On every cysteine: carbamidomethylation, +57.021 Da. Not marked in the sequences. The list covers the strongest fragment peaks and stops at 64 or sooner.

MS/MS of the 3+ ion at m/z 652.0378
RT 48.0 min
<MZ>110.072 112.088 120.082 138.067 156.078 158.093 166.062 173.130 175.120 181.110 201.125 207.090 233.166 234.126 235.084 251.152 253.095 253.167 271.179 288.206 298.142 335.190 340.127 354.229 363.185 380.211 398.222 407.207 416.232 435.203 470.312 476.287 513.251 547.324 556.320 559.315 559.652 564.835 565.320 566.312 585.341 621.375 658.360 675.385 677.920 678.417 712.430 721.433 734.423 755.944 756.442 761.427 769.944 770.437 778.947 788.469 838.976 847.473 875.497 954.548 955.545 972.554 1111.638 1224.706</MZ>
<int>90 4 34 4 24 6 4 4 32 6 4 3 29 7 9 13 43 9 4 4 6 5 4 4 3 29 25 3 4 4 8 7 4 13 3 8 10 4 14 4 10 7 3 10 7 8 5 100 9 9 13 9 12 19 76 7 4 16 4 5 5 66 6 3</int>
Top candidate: FLHN[+0.9840]SILRPSLQASTLR
Chance of being right: 99%
Modifications: deamidation on N4
Molecular formula: C87H144N26O25
Precursor error: +6.1 ppm
Intensity explained: 81%
Backbone bonds with an ion: 14 of 16
Protein's organism: Homo sapiens
Measured neutral mass: 1953.092 Da
Order not fixed by the main ion series: F1-L2, S14-T15
Matched peaks: 110.072 = imm H, 112.088 = imm R-NH3, 120.082 = imm F, 158.093 = y1-NH3+, 173.130 = int. SI-CO, 175.120 = y1+, 201.125 = int. SI, 233.166 = a2+, 251.152 = int. LH, 253.095 = int. HN[+0.9840], 271.179 = y2-NH3+, 288.206 = y2+, 340.127 = int. HN[+0.9840]S, 380.211 = b3-H2O+, 398.222 = b3+, 470.312 = int. SILR, 476.287 = y4+, 513.251 = b4+, 547.324 = y5+, 556.320 = y10-NH3++, 564.835 = y10++, 565.320 = y15+++, 621.375 = y11++, 658.360 = y6-NH3+, 675.385 = y6+, 677.920 = y12++, 678.417 = y12++ isotope, 712.430 = y13-H2O++, 721.433 = y13++, 769.944 = y14-H2O++, 770.437 = y14-NH3++, 778.947 = y14++, 788.469 = y7+, 847.473 = y15++, 875.497 = y8+, 954.548 = y9-H2O+, 955.545 = y9-H2O+ isotope, 972.554 = y9+, 1111.638 = y10-NH3+, 1224.706 = y11-NH3+

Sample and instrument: Sampled organism(s): Homo sapiens. The digest was prepared with trypsin. Note that fragmentation was by HCD.